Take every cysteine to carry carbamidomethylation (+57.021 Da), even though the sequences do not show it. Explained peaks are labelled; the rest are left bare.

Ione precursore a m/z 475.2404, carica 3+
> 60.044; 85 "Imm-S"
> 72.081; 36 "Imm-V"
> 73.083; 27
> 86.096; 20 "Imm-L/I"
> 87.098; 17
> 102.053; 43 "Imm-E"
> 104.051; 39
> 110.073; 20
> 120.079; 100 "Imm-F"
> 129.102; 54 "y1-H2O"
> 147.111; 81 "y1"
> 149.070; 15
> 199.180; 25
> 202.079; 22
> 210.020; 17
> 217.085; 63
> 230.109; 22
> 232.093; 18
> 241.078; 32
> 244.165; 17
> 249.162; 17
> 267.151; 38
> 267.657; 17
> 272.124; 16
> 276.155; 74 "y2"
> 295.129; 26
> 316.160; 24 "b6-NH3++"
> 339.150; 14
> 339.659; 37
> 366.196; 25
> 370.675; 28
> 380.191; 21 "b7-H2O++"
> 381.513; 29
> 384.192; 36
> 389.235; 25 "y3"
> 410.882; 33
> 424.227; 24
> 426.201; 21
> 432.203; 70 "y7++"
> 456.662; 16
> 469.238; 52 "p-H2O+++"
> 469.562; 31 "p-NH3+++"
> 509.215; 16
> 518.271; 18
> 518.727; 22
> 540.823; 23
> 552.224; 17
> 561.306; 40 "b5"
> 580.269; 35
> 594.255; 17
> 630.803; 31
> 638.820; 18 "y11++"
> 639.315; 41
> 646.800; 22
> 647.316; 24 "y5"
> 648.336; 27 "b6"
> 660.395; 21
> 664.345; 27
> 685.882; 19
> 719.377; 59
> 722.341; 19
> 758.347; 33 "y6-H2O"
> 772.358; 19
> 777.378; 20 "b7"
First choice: FKEGVSEEEIEK
ID confidence: 99%
Other possibilities: none in contention
Formula: C62H98N14O24 | Monoisotopic mass: 1422.6878 Da | Intensity explained: 44% | Protein: Stress-response A/B barrel domain-containing protein (L484_026152, W9RGC5)

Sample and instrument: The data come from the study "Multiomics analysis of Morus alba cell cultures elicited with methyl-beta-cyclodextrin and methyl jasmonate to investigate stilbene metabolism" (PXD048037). This sample is of Morus alba origin. Sample details: material: suspension culture cells; extract: total protein, phenol extraction, tryptic digest; time: 24 h. Digestion protease: trypsin. Data were collected with CID fragmentation on 6550 iFunnel Q-TOF LC/MS.